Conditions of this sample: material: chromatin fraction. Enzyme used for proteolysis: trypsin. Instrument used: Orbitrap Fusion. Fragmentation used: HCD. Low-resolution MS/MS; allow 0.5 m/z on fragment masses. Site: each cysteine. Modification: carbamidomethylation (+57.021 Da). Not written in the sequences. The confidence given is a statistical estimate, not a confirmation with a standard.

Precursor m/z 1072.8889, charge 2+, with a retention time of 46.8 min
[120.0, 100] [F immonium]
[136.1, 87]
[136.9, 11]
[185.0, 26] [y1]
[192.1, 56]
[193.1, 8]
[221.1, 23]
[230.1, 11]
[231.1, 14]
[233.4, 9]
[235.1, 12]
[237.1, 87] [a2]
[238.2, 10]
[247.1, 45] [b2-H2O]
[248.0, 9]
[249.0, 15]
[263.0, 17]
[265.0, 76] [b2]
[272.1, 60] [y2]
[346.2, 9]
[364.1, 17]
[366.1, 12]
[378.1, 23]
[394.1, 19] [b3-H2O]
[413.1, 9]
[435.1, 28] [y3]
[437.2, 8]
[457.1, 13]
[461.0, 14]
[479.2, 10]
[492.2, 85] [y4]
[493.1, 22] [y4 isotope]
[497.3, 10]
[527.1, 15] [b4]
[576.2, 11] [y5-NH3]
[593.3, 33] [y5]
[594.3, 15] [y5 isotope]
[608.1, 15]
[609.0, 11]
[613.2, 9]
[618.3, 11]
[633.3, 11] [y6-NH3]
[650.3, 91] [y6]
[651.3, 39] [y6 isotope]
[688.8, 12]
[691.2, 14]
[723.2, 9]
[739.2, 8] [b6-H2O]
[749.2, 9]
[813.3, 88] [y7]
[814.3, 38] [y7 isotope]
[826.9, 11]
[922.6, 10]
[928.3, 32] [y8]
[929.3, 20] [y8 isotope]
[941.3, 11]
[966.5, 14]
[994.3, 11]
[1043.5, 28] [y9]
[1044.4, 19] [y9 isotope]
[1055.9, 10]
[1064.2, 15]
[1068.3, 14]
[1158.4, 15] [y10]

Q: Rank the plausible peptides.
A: YTFDDDDDDDDYGTGYSR(+10.01)
Assignment confidence: 0.99
Also possible: nothing close

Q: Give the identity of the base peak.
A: m/z 120.0: F immonium, the immonium ion of phenylalanine.